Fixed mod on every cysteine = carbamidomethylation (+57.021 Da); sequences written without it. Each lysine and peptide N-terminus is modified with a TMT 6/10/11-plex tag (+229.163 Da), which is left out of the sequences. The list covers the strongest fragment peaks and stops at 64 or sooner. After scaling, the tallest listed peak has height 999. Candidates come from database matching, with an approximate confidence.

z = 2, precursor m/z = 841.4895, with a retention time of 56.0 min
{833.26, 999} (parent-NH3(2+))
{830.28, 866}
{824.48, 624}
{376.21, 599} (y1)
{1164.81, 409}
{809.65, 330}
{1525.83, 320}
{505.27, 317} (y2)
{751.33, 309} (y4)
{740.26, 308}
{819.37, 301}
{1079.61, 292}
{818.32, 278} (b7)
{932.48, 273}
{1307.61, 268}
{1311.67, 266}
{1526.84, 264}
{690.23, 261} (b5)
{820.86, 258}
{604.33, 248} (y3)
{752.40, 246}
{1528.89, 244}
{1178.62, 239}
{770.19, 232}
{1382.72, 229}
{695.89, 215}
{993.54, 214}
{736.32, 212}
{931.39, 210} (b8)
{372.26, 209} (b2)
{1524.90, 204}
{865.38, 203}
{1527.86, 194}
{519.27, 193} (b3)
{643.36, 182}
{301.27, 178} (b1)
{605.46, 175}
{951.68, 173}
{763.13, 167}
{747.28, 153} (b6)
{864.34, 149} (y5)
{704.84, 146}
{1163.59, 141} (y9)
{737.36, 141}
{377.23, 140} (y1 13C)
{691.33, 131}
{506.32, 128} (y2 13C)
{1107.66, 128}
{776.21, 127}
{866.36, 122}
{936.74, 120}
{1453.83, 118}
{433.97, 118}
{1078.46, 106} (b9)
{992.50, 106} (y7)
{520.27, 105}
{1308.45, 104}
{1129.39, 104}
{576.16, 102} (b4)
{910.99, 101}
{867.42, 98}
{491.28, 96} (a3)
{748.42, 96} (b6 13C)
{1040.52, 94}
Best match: AAFGNGALFVEK - near certain, 99%
Chemical formula: C73[13C]8H126N16[15N]2O20 | Theoretical neutral mass: 1680.9605 Da | Precursor mass error: +2.4 ppm | Source protein: Pyruvate carboxylase, mitochondrial (PC, P11498) | Protein positions: 226-237 | Taxon: Homo sapiens | Neutral mass: 1680.964 Da | Cleavage: one end was not made by the enzyme | Residues the ladder does not order: none

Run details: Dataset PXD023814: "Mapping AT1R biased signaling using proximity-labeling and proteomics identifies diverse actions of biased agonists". Organism: Homo sapiens. Recorded for this sample: material: cells (streptavidin-enriched proximity-labeled proteins); genotype: doxycycline-inducible AT1R-APEX overexpression; extract: biotin-streptavidin enrichment; method: TMT multiplexed labeling, Orbitrap. enzyme=trypsin. Fragmentation method: CID. The fragment scans are low resolution (about ±0.5 m/z).